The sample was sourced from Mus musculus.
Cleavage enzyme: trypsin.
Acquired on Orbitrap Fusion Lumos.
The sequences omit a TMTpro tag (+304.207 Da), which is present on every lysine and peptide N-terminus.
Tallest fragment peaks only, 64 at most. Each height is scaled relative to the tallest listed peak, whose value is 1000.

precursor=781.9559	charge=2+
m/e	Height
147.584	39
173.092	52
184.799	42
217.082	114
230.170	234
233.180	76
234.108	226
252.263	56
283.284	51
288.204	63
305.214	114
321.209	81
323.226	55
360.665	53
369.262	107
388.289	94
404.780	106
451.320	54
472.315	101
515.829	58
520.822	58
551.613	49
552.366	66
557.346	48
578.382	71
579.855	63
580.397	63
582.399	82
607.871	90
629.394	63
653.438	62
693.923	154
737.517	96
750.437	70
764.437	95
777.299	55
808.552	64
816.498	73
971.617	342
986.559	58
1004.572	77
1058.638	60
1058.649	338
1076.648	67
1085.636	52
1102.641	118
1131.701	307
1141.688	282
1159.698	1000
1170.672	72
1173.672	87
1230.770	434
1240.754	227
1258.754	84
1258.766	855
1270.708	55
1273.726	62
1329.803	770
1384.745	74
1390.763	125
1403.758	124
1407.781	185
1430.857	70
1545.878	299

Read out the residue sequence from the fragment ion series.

The precursor has m/z 781.9559 and charge 2+, which gives a neutral mass of 1561.897 Da.

b ladder, starting at 1.007 for a proton, read from the N-terminus:
b1 737.517: +736.510 = K(+304.21) with the terminal +304.21
b2 808.552: +71.035 = A
b3 971.617: +163.065 = Y
b4 1058.649: +87.032 = S
b5 1159.698: +101.049 = T
b6 1258.766: +99.068 = V
b7 1329.803: +71.037 = A
b8 1430.857: +101.054 = T
Delta mass, final b ion to full peptide (MH+ minus water): 114.04 = N

Peptide matched to the spectrum: KAYSTVATN, computed mass 1561.896 Da.

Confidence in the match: 99%
Peak annotations:
173.092 AT internal
217.082 y2-NH3
234.108 y2
305.214 tag ion
520.822 b4-H2O++
737.517 b1
808.552 b2
971.617 b3
1058.649 b4
1131.701 a5
1141.688 b5-H2O
1159.698 b5
1230.770 a6
1240.754 b6-H2O
1258.766 b6
1329.803 b7
1430.857 b8